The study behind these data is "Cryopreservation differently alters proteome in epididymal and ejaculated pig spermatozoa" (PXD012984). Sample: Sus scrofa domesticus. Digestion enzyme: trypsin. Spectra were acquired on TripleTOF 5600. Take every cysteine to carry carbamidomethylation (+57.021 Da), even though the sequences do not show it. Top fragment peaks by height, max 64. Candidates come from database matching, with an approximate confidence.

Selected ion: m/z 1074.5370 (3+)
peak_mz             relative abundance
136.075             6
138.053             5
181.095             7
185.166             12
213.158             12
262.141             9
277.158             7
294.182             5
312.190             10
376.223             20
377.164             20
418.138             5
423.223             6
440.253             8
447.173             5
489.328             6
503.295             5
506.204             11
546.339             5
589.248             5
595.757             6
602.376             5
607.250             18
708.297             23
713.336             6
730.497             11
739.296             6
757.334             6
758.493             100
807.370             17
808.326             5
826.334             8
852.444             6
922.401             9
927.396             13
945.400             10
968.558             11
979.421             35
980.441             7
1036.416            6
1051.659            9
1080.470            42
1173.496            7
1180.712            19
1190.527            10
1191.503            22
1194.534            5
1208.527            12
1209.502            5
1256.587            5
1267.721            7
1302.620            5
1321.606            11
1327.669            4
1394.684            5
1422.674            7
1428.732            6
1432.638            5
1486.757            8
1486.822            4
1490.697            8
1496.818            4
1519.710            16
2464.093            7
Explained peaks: 262.141 -> y2 +DK; 377.164 -> y3 +D; 506.204 -> y4 +E; 607.250 -> y5 +T; 708.297 -> y6 +T; 807.370 -> y7 +V; 922.401 -> y8 +D; 979.421 -> y9 +G; 1080.470 -> y10 +T; 1208.527 -> y11 +Q; 1321.606 -> y12 +L; 1422.674 -> y13 +T; 1519.710 -> y14 +P; 2464.093 -> y23; 213.158 -> b2 +LV; 376.223 -> b3 +Y; 758.493 -> b6 +LLR; 1051.659 -> b9 +PPV; 1180.712 -> b10 +E; 1267.721 -> b11 +S; 589.248 -> y5-H2O; 1190.527 -> y11-H2O; 1191.503 -> y11-NH3; 595.757 -> y11-H2O++; 1496.818 -> b13-H2O; 185.166 -> a2; 730.497 -> a6; 294.182 -> int. PPV; 312.190 -> int. PTL; 423.223 -> int. PPVE; 447.173 -> int. TTED; 546.339 -> int. YLLR; 136.075 -> imm(Y)
Suggested sequence: LVYLLRPPVESCSSTPTLQTGDVTTEDDK (99%)
Chemical formula: C138H225N35O51S; Calculated monoisotopic mass: 3220.5809 Da; Precursor mass error: +2.6 ppm; Order not shown by the fragments: L1-V2, L4-R6, P7-V9, C12-T15, D28-K29